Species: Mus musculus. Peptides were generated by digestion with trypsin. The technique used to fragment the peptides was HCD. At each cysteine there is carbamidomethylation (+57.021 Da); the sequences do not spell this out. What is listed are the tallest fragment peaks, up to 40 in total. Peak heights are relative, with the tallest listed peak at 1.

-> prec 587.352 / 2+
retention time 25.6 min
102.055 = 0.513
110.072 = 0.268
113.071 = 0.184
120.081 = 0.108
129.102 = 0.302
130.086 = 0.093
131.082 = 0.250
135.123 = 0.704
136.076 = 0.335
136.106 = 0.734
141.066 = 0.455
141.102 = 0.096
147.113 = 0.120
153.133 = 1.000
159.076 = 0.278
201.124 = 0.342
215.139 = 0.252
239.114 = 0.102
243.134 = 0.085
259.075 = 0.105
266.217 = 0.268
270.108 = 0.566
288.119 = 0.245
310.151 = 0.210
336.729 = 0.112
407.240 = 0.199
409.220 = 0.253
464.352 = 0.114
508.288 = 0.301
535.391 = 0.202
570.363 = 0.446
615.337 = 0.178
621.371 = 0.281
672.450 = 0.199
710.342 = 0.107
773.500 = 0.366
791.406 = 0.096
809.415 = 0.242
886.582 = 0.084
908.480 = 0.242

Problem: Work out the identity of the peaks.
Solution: 102.055: E immonium, 110.072: H immonium, 131.082: a2, 135.123: y1-H2O, 136.106: y1-NH3, 141.066: b2-H2O, 153.133: y1, 159.076: b2, 215.139: internal IT, 239.114: internal TH, 243.134: internal EI, 266.217: y2, 270.108: b3-H2O, 288.119: b3, 310.151: internal THA, 336.729: y6²⁺, 407.240: internal HAVV, 409.220: internal THAV, 464.352: y4, 535.391: y5, 672.450: y6, 710.342: b7, 773.500: y7, 791.406: b8-H2O, 809.415: b8, 886.582: y8, 908.480: b9

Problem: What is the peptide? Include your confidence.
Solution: GTEITHAVVIK[+6.0201]
Certainty: 99%

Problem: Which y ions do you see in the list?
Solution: y1, y2, y4, y5, y6, y7 and y8.